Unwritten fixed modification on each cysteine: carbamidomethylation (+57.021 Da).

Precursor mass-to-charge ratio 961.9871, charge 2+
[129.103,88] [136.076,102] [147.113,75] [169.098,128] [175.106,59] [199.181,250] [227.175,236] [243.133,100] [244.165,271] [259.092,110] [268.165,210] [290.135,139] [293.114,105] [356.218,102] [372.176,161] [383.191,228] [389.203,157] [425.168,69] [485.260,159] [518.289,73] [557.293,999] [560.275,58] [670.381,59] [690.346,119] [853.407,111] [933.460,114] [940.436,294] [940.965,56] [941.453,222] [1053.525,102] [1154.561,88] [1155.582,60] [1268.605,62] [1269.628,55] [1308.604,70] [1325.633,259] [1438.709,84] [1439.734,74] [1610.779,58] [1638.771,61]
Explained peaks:
mz,ion
147.113,y1 +K
518.289,y4 +ENK
690.346,y6 +GD
853.407,y7 +Y
940.436,y8 +S
1053.525,y9 +I
1154.561,y10 +T
1268.605,y11 +N
1325.633,y12 +G
1438.709,y13 +L
227.175,b2 +LL
356.218,b3 +E
485.260,b4 +E
129.103,y1-H2O
1308.604,y12-NH3
199.181,a2
372.176,int(LEE)
136.076,Y immonium
Plausible peptides:
1. LLEELGNTISYGDENKK (0.99)
Molecular formula: C83H135N21O31; Calculated monoisotopic mass: 1921.9633 Da; Share of listed intensity explained: 42%; Backbone bonds with an ion: 12 of 16; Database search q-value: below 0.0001; Source protein: Uncharacterized protein (HCBAA847_1551, A0AAI8MNJ4); Position in protein: 419-435; Species: Helicobacter cinaedi; Order not fixed by the main ion series: G12-D13, E14-K16

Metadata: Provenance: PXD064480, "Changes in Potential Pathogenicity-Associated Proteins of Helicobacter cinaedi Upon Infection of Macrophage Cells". Sample organism: Helicobacter cinaedi CCUG 18818 = ATCC BAA-847. The sample: strain: ATCC BAA-847. Proteins were proteolysed with trypsin. Mass spectrometer: Q Exactive HF.